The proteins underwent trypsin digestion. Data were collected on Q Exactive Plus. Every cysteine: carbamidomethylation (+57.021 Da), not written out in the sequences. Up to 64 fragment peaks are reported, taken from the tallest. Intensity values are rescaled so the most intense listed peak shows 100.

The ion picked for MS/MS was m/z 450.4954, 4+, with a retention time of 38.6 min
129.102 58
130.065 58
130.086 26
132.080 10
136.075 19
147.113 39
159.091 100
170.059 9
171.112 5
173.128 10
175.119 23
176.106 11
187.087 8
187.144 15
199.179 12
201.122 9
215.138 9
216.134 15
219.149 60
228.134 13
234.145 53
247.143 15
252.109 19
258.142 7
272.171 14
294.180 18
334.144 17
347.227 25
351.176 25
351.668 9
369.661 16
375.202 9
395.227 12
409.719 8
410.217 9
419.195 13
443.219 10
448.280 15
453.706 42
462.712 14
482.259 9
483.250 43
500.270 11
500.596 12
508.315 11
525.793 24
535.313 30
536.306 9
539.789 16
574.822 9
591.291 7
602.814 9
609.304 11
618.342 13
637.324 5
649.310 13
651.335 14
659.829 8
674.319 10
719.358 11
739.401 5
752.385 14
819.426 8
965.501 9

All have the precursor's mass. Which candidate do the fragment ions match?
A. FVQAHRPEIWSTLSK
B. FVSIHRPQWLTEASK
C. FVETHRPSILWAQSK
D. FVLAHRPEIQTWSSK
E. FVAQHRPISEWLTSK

A.

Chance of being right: 0.99
Fragment ions: y1-H2O+ = 129.102, y1-NH3+ = 130.086, y1+ = 147.113, imm. W = 159.091, internal-LS-CO = 173.128, internal-TL-CO = 187.144, internal-LS = 201.122, internal-TL = 215.138, y2-H2O+ = 216.134, a2+ = 219.149, internal-VQ = 228.134, y2+ = 234.145, b2+ = 247.143, y3+ = 347.227, b3+ = 375.202, b7-H2O++ = 409.719, b7-NH3++ = 410.217, y4+ = 448.280, y8++ = 482.259, b8++ = 483.250, y5+ = 535.313, b9++ = 539.789, b6+ = 739.401, b7-NH3+ = 819.426, b8+ = 965.501